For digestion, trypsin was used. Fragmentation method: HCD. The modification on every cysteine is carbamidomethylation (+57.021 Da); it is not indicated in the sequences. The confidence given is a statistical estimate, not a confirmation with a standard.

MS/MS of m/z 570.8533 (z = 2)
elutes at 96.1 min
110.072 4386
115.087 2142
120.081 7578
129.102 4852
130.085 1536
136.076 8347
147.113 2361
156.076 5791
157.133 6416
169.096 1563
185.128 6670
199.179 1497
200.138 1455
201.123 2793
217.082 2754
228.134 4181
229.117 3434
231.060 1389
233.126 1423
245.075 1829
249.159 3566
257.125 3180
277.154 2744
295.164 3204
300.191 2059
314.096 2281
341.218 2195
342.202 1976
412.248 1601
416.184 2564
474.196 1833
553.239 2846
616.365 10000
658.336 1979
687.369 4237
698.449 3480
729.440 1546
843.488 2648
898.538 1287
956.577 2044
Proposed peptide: ALLNIPASLTK, secure, 99%
PTMs: none | Error: +0.6 ppm | Intensity explained: 30% | Backbone bonds with an ion: 4 of 10 | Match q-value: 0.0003 | Neutral mass: 1139.692 Da
Labelled peaks: {"129.102": "y1-H2O", "130.085": "y1-NH3", "147.113": "y1", "157.133": "a2", "185.128": "b2", "341.218": "int LLN", "616.365": "y6", "843.488": "y8", "956.577": "y9"}